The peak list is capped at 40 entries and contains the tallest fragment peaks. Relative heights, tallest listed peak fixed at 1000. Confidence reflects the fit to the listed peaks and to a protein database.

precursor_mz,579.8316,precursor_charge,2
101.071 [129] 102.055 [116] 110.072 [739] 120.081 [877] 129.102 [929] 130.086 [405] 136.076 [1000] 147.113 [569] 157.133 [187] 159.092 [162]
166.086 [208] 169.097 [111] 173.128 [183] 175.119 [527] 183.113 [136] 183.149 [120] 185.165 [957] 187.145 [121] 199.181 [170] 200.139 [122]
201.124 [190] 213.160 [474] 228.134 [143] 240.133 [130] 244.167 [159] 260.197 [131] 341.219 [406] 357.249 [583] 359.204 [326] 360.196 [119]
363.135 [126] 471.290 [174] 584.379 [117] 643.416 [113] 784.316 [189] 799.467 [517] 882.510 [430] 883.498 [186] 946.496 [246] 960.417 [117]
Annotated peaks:
147.113  y1
260.197  y2
357.249  y3
471.290  y4
584.379  y5
799.467  y7
946.496  y8
213.160  b2
360.196  b3
129.102  y1-H2O
130.086  y1-NH3
882.510  y8-CH4SO
185.165  a2
363.135  M(ox)SQ internal
101.071  immonium Q
Matches:
1) IVM(ox)SQLNPLK (very strong, 99%)
Modifications: oxidation on M3
Precursor mass error: +0.7 ppm
Explained intensity: 47%
Bonds covered: 7 of 9
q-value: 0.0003
Neutral mass: 1157.649 Da
Order not fixed by the main ion series: I1-V2, S4-Q5

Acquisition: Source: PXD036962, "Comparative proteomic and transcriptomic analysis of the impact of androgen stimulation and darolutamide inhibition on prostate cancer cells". Sample origin: Homo sapiens. Digestion protease: trypsin. The fragmentation method was HCD, and the measurements were made on Q Exactive Plus.